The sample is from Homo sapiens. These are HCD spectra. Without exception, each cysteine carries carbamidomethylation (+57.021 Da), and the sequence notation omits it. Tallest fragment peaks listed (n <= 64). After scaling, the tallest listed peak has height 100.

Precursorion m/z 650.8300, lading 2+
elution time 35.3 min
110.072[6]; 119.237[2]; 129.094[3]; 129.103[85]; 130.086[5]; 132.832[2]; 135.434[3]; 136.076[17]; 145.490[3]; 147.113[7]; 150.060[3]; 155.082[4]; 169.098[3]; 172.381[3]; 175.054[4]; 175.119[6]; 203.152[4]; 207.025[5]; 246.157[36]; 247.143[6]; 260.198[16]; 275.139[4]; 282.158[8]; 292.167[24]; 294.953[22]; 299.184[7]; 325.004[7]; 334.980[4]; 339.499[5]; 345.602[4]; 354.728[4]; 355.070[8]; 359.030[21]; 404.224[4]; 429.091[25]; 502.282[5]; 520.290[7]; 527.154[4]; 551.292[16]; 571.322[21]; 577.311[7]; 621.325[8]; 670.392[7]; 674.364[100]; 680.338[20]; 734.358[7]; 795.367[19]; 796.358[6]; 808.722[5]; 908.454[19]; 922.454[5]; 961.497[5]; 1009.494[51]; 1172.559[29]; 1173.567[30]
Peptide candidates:
#1 KYTLDEFGTAR (very high, 99%)
Calculated monoisotopic mass: 1299.6459 Da
Backbone bonds with an ion: 9 of 10
Organism: Homo sapiens
Stretches of unproven order: G8-T9
Annotation:
110.072[6] unassigned; 119.237[2] unassigned; 129.094[3] unassigned; 129.103[85] unassigned; 130.086[5] unassigned; 132.832[2] unassigned; 135.434[3] unassigned; 136.076[17] Imm-Y; 145.490[3] unassigned; 147.113[7] unassigned; 150.060[3] unassigned; 155.082[4] unassigned; 169.098[3] unassigned; 172.381[3] unassigned; 175.054[4] unassigned; 175.119[6] y1; 203.152[4] unassigned; 207.025[5] unassigned; 246.157[36] y2; 247.143[6] unassigned; 260.198[16] unassigned; 275.139[4] b2-NH3; 282.158[8] unassigned; 292.167[24] b2; 294.953[22] unassigned; 299.184[7] unassigned; 325.004[7] unassigned; 334.980[4] unassigned; 339.499[5] unassigned; 345.602[4] unassigned; 354.728[4] unassigned; 355.070[8] unassigned; 359.030[21] unassigned; 404.224[4] y4; 429.091[25] unassigned; 502.282[5] unassigned; 520.290[7] unassigned; 527.154[4] unassigned; 551.292[16] y5; 571.322[21] unassigned; 577.311[7] unassigned; 621.325[8] b5; 670.392[7] unassigned; 674.364[100] unassigned; 680.338[20] y6; 734.358[7] unassigned; 795.367[19] y7; 796.358[6] unassigned; 808.722[5] unassigned; 908.454[19] y8; 922.454[5] unassigned; 961.497[5] unassigned; 1009.494[51] y9; 1172.559[29] y10; 1173.567[30] y10 M+1